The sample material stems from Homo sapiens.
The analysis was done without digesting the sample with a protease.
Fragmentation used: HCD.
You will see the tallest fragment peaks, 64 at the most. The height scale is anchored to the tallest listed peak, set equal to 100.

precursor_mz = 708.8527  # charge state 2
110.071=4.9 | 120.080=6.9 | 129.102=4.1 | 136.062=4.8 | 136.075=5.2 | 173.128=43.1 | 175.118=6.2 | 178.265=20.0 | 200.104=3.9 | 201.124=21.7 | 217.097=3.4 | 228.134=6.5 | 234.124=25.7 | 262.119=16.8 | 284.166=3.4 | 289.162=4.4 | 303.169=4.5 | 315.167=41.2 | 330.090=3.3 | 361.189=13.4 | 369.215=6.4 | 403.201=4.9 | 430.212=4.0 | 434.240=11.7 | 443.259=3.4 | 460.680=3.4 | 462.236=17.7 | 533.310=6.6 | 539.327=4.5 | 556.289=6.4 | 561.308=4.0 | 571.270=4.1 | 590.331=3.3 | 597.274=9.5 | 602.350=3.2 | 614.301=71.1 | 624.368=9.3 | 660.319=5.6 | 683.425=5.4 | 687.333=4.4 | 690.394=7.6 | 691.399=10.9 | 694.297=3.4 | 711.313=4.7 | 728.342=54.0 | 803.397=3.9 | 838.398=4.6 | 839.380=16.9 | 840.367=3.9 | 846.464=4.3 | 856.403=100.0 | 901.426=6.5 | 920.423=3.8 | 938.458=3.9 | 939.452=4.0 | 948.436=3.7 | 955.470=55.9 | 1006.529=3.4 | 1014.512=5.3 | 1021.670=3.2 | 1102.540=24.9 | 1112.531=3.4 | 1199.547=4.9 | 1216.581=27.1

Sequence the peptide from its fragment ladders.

A precursor at m/z 708.8527 with charge 2+ means a neutral mass of 1415.691 Da.

y ladder, read from the C-terminal end, beginning with water plus a proton (19.018):
y1 175.118: +156.100 = R
y2 289.162: +114.044 = N
y3 403.201: +114.039 = N
y5 614.301: +211.100 = maybe N + P; order not shown
y6 728.342: +114.041 = N
y7 856.403: +128.061 = Q
y8 955.470: +99.067 = V
y9 1102.540: +147.070 = F
y10 1216.581: +114.041 = N
From the end of the y ladder to the whole peptide (MH+): 200.12 = maybe L/I + S, or T + V; order not shown

b series, reading in from the N-terminus, initial value a proton (1.007):
b2 201.124: +200.117 = maybe L/I + S, or T + V; order not shown
b3 315.167: +114.043 = N
b4 462.236: +147.069 = F
b5 561.308: +99.072 = V
b7 803.397: +242.089 = maybe N + Q; order not shown
b9 1014.512: +211.115 = maybe N + P; order not shown
The last b ion falls 384.18 short of MH+ minus water, which corresponds to an open gap

So far the sequence reads [200.117 Da]NFVQN[211.115 Da]NNR, with masses in place of the unread parts.

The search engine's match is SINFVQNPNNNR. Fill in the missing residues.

The gap of 200.117 is SI, calculated 200.116.
The gap of 211.115 is PN, calculated 211.096.
Whole peptide: calculated 1415.691 Da, measured 1415.691.

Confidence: 0.99
Peak labels: 120.080 [immonium F], 173.128 [a(2)+], 175.118 [y(1)+], 201.124 [b(2)+], 228.134 [IN internal], 234.124 [NF-CO internal], 262.119 [NF internal], 289.162 [y(2)+], 315.167 [b(3)+], 361.189 [NFV internal], 403.201 [y(3)+], 434.240 [a(4)+], 462.236 [b(4)+], 533.310 [a(5)+], 561.308 [b(5)+], 597.274 [y(5)-NH3+], 614.301 [y(5)+], 711.313 [y(6)-NH3+], 728.342 [y(6)+], 803.397 [b(7)+], 839.380 [y(7)-NH3+], 856.403 [y(7)+], 955.470 [y(8)+], 1014.512 [b(9)+], 1102.540 [y(9)+], 1199.547 [y(10)-NH3+], 1216.581 [y(10)+]